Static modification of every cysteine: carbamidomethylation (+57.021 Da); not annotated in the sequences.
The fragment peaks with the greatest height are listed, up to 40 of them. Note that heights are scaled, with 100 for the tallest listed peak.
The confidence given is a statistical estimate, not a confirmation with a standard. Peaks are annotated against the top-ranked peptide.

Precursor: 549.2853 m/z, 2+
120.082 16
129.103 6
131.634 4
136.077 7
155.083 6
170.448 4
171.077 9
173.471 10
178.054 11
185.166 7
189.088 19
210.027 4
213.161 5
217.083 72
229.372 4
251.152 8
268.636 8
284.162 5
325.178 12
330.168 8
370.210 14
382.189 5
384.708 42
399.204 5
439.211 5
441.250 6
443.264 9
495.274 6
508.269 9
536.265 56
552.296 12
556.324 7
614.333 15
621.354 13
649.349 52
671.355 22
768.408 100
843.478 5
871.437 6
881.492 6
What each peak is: 370.210 y3; 614.333 y5; 671.355 y6; 768.408 y7; 384.708 y7++; 881.492 y8; 441.250 y8++; 217.083 b2; 330.168 b3; 189.088 a2; 155.083 int PG; 251.152 int HI; 382.189 int PFH; 399.204 int PGPF; 439.211 int GPFH; 495.274 int PFHI; 536.265 int PGPFH; 649.349 int PGPFHI; 120.082 imm. F
Matches:
#1 TDLPGPFHIT | 99%
Formula: C51H76N12O15; Calculated mass: 1096.5553 Da; Precursor mass error: +0.7 ppm; Explained intensity: 75%; Bond coverage: 5 of 9; Measured neutral mass: 1096.556 Da; Termini: one end was not made by the enzyme

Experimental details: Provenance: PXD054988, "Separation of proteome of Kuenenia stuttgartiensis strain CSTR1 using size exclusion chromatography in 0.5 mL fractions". The sample originates from Candidatus Kuenenia stuttgartensis. Recorded for this sample: run type: fraction series; strain: CSTR1; material: cell extract; extract: size exclusion fraction F18 (0.5 mL); fraction: F18. Enzyme used for proteolysis: trypsin. Instrument: Orbitrap Fusion; fragmentation: HCD.